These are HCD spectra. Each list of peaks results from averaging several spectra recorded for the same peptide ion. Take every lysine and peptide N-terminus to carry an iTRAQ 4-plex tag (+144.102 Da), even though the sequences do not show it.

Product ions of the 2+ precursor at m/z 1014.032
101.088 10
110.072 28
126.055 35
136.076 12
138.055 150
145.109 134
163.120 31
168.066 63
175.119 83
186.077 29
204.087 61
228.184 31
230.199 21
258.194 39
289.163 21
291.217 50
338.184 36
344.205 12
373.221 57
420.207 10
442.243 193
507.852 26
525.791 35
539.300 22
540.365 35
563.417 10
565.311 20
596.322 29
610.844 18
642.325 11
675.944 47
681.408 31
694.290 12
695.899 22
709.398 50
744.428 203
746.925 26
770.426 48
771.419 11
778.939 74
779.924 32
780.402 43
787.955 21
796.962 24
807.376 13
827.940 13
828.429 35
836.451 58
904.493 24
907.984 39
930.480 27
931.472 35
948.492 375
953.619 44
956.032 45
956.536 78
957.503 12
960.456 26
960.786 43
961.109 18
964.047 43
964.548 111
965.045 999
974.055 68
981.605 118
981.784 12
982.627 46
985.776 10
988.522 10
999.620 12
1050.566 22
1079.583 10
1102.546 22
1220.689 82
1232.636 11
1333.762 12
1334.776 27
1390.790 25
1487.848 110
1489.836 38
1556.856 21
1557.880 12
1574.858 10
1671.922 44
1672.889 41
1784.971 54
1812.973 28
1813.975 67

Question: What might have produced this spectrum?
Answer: {"IDS(ph)PGLKPASQQVYR": "high"}

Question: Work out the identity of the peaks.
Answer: 136.076 is Y immonium; 145.109 is cleaved tag; 175.119 is y1; 230.199 is a1; 258.194 is b1; 338.184 is y2; 373.221 is b2; 442.243 is b3-H3PO4; 539.300 is b4-H3PO4; 540.365 is PGLK internal; 565.311 is y4; 596.322 is b5-H3PO4; 610.844 is y9^2+; 694.290 is b5; 695.899 is y11^2+; 709.398 is b6-H3PO4; 744.428 is y12^2+; 746.925 is b12-H3PO4^2+; 778.939 is y13-H3PO4^2+; 780.402 is y6; 807.376 is b6; 930.480 is y8-H2O; 931.472 is y8-NH3; 948.492 is y8; 965.045 is parent-H3PO4^2+; 981.605 is b7-H3PO4; 1079.583 is b7; 1220.689 is y9; 1333.762 is y10; 1390.790 is y11; 1487.848 is y12; 1556.856 is y13-H3PO4; 1557.880 is y13-H3PO4 iso1